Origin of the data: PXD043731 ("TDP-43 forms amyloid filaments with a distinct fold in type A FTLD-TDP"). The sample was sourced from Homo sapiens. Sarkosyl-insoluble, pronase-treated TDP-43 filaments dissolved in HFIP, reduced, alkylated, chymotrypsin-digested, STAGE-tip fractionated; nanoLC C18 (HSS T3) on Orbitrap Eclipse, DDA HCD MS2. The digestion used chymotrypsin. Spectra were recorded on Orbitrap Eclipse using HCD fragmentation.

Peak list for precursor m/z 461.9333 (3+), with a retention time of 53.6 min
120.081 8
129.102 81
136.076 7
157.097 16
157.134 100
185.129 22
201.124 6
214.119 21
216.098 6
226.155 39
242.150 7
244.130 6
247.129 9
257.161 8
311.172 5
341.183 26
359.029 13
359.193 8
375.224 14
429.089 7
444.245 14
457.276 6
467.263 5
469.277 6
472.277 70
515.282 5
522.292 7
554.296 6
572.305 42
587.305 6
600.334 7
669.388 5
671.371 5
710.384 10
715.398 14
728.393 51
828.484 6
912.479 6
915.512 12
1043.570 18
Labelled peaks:
mz,ion
247.129,y2
375.224,y3
472.277,y4
587.305,y5
715.398,y6
828.484,y7
915.512,y8
1043.570,y10
522.292,y10++
600.334,y12++
185.129,b2
242.150,b3
469.277,b6
669.388,b8
157.134,a2
129.102,int. GV-CO
157.097,int. GV
201.124,int. SI
214.119,int. GVG
216.098,int. GAS
226.155,int. PK
244.130,int. KD
341.183,int. KDP
444.245,int. SIKD
Match: ALGVGASIKDPKDL (0.99)
PTMs: none
Precursor error: +0.8 ppm
Matched intensity: 73%
Backbone bonds with an ion: 10 of 13
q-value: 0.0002
Protein: Peroxisomal multifunctional enzyme type 2 (HSD17B4, P51659)
Position in protein: 348-361
Measured neutral mass: 1382.778 Da
Order not fixed by the main ion series: A1-L2, G5-A6, D13-L14